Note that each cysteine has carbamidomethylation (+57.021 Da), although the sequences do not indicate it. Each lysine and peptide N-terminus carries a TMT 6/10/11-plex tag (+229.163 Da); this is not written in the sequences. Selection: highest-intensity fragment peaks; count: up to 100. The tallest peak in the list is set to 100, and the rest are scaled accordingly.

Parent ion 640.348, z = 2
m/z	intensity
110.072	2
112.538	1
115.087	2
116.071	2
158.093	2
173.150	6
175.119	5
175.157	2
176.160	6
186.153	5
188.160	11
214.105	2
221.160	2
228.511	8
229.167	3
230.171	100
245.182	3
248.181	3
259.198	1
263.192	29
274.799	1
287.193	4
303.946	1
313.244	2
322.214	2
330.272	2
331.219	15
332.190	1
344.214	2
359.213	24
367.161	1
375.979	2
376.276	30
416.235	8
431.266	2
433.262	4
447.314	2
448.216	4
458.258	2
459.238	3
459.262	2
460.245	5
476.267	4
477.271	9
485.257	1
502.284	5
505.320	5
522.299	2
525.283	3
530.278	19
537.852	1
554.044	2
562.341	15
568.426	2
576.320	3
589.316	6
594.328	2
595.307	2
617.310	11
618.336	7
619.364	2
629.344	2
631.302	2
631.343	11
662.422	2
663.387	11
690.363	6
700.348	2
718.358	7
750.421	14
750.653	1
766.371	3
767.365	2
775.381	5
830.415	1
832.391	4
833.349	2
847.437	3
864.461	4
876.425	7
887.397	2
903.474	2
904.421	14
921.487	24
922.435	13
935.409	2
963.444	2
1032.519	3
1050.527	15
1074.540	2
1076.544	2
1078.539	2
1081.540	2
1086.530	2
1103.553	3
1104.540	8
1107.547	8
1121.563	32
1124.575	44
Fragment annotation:
376.276 → y1
505.320 → y2
562.341 → y3
663.387 → y4
750.421 → y5
864.461 → y6
921.487 → y7
359.213 → b1
416.235 → b2
530.278 → b3
617.310 → b4
718.358 → b5
775.381 → b6
904.421 → b7
847.437 → y6-NH3
903.474 → y7-H2O
700.348 → b5-H2O
887.397 → b7-NH3
331.219 → a1
502.284 → a3
589.316 → a4
690.363 → a5
876.425 → a7
631.343 → precursor-H2O²⁺
230.171 → whole tag
Suggested sequence: EGNSTGEK - confident, 99%
Molecular formula: C47[13C]8H92N12[15N]2O20
Share of listed intensity explained: 51%
Backbone bonds with an ion: 7 of 7
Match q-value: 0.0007
Protein's organism: Saccharomyces cerevisiae
Measured neutral mass: 1278.681 Da
Residues the ladder does not order: none

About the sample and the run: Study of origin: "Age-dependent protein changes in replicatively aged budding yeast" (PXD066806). Sample source (organism): Saccharomyces cerevisiae. Experimental condition: strain: BY4743 (diploid); material: isolated nuclei. The sample was digested using trypsin. Mass spectrometer used: Q Exactive.